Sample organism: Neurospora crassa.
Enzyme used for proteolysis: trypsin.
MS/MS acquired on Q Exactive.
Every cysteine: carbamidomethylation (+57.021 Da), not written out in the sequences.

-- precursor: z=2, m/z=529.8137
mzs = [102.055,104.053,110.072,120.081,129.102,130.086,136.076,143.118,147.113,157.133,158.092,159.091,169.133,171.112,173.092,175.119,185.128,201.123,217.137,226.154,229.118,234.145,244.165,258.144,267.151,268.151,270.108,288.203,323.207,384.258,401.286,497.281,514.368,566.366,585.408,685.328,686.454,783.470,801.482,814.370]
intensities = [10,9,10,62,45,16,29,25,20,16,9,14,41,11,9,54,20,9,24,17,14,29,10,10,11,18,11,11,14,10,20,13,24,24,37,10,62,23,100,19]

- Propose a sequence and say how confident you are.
    SGIDTAILLR, 99%

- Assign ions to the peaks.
  y1-NH3 (158.092) | y1 (175.119) | b3 (258.144) | y2 (288.203) | y3-NH3 (384.258) | y3 (401.286) | y4 (514.368) | y5 (585.408) | y6 (686.454) | y7-H2O (783.470) | y7 (801.482)